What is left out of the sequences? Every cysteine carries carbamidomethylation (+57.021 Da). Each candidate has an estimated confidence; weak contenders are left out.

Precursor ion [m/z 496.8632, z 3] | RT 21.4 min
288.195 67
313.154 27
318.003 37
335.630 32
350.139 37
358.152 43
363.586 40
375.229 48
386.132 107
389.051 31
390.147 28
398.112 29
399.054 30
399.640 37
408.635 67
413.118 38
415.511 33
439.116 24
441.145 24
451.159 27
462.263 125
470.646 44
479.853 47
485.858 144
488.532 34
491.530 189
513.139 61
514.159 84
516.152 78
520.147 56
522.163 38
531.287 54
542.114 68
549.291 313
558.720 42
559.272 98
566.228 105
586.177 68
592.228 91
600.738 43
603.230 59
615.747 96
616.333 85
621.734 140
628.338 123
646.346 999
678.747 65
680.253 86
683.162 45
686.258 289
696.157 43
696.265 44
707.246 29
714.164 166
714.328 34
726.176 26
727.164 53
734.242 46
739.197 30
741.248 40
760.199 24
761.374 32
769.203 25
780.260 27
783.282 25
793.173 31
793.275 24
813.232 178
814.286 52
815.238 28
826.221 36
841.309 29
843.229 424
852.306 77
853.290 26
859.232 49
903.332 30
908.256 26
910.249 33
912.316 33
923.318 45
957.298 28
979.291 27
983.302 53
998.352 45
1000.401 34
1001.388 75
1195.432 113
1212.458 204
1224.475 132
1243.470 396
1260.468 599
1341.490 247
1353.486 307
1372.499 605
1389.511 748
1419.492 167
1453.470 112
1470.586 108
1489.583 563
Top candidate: VEEMVSDPSSSLR + an iron(III) ion in place of three protons (+52.911 Da) (site open)
Certainty: 90%
Species: Periconia digitata | Neutral mass: 1487.568 Da
Fragment ions: y2 = 288.195, b3 = 358.152, y3 = 375.229, y8++ = 451.159, y4 = 462.263, y5-H2O = 531.287, y5 = 549.291, y10++ = 566.228, y11-H2O++ = 621.734, y6-H2O = 628.338, y6 = 646.346, y12-H2O++ = 686.258, y7 = 814.286, a7 = 815.238, b7 = 843.229, y9 = 1000.401, y11-NH3 = 1243.470, y11 = 1260.468, y12-NH3 = 1372.499, y12 = 1389.511

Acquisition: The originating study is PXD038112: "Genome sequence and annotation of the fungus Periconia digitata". The sample derives from Periconia digitata. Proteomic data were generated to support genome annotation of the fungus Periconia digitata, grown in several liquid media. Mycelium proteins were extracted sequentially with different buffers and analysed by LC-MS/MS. Sample conditions: strain: Y3 (CNCM I-4278); material: mycelium. The protease used was trypsin. MS instrument: timsTOF Pro.